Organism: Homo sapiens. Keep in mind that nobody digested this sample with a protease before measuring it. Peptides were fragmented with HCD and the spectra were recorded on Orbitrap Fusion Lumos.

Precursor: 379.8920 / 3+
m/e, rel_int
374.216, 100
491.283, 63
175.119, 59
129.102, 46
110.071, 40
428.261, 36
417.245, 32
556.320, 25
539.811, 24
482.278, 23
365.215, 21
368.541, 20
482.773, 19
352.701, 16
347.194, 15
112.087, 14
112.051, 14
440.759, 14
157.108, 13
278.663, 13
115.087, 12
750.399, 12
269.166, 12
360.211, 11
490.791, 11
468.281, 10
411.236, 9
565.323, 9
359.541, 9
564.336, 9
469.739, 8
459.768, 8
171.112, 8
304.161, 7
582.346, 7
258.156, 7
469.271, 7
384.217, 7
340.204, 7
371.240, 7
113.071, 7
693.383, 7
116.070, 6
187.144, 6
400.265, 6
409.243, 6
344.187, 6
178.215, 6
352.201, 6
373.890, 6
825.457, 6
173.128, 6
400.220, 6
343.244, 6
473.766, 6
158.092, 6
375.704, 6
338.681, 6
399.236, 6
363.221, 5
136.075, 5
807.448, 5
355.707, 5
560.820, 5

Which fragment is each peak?
175.119 y1 | 304.161 y2 | 417.245 y3 | 355.707 y5++ | 384.217 y6++ | 440.759 y7++ | 491.283 y8++ | 258.156 b2 | 371.240 b3 | 428.261 b4 | 565.323 b5 | 482.278 b8++ | 157.108 y1-H2O | 158.092 y1-NH3 | 399.236 y3-H2O | 400.220 y3-NH3 | 556.320 y4-NH3 | 278.663 y4-NH3++ | 693.383 y5-NH3 | 347.194 y5-NH3++ | 750.399 y6-NH3 | 375.704 y6-NH3++ | 482.773 y8-NH3++ | 411.236 b4-NH3 | 352.701 b6-NH3++ | 409.243 b7-NH3++ | 473.766 b8-NH3++ | 343.244 a3 | 400.265 a4 | 373.890 precursor-H2O+++ | 374.216 precursor-NH3+++ | 171.112 int(LG) | 110.071 imm. H | 112.087 imm. R-NH3

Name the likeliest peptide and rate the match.
* RTLGHRLER | secure, 99%

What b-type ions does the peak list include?
b2, b3, b4, b5 and b8.

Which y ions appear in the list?
y1, y2, y3, y5, y6, y7 and y8.